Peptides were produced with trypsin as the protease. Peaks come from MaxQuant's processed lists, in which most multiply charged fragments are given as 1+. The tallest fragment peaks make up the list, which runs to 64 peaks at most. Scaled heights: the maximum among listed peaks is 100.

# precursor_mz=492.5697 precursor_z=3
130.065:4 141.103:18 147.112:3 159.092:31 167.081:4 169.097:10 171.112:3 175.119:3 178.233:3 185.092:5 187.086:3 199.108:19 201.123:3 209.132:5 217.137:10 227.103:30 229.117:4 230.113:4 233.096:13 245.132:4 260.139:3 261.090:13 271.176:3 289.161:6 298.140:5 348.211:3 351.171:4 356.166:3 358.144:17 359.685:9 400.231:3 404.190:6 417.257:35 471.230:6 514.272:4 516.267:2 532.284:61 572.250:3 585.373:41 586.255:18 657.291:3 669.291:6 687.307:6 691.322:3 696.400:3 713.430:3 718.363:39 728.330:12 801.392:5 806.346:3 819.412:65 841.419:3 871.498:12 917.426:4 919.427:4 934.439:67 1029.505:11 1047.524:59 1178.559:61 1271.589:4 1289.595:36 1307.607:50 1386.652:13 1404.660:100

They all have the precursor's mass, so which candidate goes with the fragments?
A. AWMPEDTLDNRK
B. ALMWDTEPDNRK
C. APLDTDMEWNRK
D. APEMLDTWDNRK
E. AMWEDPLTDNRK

Candidate D.

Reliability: high, 99%
Annotation: 141.10 = a2; 147.11 = y1; 159.09 = imm. W; 169.10 = b2; 199.11 = internal PE-CO; 201.12 = internal LD-CO; 209.13 = y3++; 217.14 = internal ML-CO; 227.10 = internal PE; 229.12 = internal LD; 233.10 = internal EM-CO; 245.13 = internal ML; 261.09 = internal EM; 298.14 = b3; 351.17 = y5-NH3++; 358.14 = internal PEM; 359.69 = y5++; 400.23 = y3-NH3; 417.26 = y3; 471.23 = internal PEML; 514.27 = y4-H2O; 532.28 = y4; 586.26 = internal PEMLD; 657.29 = b6; 687.31 = internal PEMLDT; 718.36 = y5; 819.41 = y6; 934.44 = y7; 1029.51 = y8-H2O; 1047.52 = y8; 1178.56 = y9; 1289.60 = y10-H2O; 1307.61 = y10; 1386.65 = y11-H2O; 1404.66 = y11